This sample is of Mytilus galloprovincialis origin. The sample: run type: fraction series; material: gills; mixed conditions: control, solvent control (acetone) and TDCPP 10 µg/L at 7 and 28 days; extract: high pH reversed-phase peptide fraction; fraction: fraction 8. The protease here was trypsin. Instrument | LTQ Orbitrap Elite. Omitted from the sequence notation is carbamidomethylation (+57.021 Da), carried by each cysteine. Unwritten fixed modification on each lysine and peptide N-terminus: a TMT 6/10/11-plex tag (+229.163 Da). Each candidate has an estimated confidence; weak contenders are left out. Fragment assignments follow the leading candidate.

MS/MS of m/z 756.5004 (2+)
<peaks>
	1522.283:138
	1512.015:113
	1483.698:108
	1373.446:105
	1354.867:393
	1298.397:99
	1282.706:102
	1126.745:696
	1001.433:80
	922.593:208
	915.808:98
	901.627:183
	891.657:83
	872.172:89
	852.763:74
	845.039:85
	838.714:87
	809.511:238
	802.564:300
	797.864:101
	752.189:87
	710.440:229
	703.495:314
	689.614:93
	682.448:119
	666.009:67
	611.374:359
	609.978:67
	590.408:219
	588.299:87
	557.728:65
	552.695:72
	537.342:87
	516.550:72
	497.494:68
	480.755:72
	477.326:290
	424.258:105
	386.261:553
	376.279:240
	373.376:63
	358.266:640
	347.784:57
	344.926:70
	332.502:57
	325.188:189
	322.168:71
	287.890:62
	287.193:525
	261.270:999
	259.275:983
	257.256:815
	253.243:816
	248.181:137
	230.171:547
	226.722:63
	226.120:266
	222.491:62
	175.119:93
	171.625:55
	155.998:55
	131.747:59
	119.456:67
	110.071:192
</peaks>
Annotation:
230.171: intact tag
287.193: b(1)
325.188: int VPQ
358.266: a(2)
376.279: y(1)
386.261: b(2)
424.258: int VPQV
477.326: y(2)
537.342: int PQVVL
590.408: y(3)
611.374: b(4)
682.448: a(5)
703.495: y(4)
710.440: b(5)
802.564: y(5)
809.511: b(6)
901.627: y(6)
922.593: b(7)
1126.745: y(8)
What it could be: {"GVPQVVLLTK": 0.99}
Calculated mass: 1510.9852 Da
Precursor error: +0.7 ppm
Explained intensity: 44%
Bond coverage: 8 of 9
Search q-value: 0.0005
Neutral mass: 1510.986 Da